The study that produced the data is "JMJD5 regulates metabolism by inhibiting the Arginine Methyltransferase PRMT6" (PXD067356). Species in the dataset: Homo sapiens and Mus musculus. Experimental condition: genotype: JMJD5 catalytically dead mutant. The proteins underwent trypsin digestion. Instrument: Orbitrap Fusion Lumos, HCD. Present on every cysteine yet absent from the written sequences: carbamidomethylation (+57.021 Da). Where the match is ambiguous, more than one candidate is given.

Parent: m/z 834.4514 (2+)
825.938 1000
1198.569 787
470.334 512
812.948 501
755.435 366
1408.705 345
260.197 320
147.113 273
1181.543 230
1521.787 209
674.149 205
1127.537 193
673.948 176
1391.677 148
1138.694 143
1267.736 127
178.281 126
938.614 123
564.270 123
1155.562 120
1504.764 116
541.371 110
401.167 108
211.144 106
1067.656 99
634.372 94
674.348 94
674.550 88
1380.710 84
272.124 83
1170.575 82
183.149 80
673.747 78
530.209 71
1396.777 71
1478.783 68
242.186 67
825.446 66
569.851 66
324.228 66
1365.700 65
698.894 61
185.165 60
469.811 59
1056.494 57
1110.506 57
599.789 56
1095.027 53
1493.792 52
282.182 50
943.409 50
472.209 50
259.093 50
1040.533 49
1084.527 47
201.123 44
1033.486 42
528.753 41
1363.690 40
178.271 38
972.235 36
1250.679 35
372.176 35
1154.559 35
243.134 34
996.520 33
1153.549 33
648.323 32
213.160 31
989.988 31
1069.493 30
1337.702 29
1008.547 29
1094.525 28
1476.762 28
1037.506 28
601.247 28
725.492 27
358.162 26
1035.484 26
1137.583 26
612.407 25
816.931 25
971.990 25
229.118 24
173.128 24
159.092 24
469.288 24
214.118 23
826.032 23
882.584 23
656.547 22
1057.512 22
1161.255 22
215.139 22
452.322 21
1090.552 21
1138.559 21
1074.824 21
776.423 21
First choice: (+43.01)-DLEEAEGRLAAPLLK (prob. 80%)
Annotated peaks:
y1 +K	147.113
y2 +L	260.197
y4 +PL	470.334
y5 +A	541.371
y6 +A	612.407
y7 +L	725.492
y9 +GR	938.614
y9^2	469.811
y10 +E	1067.656
y11 +A	1138.694
y11^2	569.851
y12 +E	1267.736
y12^2	634.372
y13 +E	1396.777
y13^2	698.894
y14^2 +L	755.435
b2 +(+43.01)-DL	272.124
b3 +E	401.167
b4 +E	530.209
b5 +A	601.247
b8 +EGR	943.409
b8^2	472.209
b9 +L	1056.494
b9^2	528.753
b10 +A	1127.537
b10^2	564.270
b11 +A	1198.569
b11^2	599.789
b13 +PL	1408.705
b14 +L	1521.787
y2-18	242.186
y4-18	452.322
b10-17	1110.506
b11-17	1181.543
b13-17	1391.677
b14-17	1504.764
a11	1170.575
a13	1380.710
a14	1493.792
precursor-18^2	825.446
precursor-17^2	825.938
internal-PL-28	183.149
internal-PL	211.144
internal-LE-28	215.139
internal-LE	243.134
internal-EE	259.093
internal-APL	282.182
internal-PLL	324.228
internal-LEE	372.176